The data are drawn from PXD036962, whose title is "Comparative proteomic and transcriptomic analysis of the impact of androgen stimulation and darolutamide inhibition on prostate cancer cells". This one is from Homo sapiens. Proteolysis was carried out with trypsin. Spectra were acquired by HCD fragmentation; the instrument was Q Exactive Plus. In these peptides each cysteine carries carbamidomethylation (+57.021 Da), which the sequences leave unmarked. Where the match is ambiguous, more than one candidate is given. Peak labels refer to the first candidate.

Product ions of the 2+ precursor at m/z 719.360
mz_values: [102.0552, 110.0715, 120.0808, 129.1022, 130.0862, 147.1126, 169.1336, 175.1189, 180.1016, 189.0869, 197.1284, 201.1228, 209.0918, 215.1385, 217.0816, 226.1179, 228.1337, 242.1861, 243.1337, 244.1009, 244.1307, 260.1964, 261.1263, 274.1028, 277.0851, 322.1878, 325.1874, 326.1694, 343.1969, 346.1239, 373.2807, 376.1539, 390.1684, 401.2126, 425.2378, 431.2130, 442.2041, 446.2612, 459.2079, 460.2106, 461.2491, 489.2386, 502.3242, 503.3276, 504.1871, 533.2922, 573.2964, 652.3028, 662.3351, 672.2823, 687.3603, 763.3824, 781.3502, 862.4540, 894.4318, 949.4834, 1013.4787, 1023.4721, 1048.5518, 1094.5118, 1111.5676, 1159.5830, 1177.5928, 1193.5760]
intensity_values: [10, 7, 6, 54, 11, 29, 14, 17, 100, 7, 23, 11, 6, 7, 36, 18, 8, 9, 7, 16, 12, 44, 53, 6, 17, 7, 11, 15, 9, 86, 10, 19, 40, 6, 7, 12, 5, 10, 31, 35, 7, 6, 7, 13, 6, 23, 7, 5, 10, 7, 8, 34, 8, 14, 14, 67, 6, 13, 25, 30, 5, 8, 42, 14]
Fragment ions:
mz,ion
949.4834,y9
129.1022,y1-18
261.1263,b2
260.1964,y2
1177.5928,y11
390.1684,b3
763.3824,y7
147.1126,y1
1048.5518,y10
197.1284,b2-64
533.2922,y5
376.1539,M[Oxidation]EV internal
326.1694,b3-64
862.4540,y8
130.0862,y1-17
662.3351,y6
446.2612,y4
102.0552,imm(E)
242.1861,y2-18
687.3603,precursor-64^2
1159.5830,y11-18
425.2378,b4-64
489.2386,b4
274.1028,ESG internal
Potential peptides:
  LM[Oxidation]EVSVTESGEIK | very strong
PTMs: oxidation on M2
Molecular formula: C60H104N14O24S
Share of listed intensity explained: 47%
Protein: Lysine-specific demethylase 3B (KDM3B, Q7LBC6)
Species: Homo sapiens
Precursor neutral mass: 1436.705 Da
Residues whose order the peaks leave open: L1-M2, G10-E11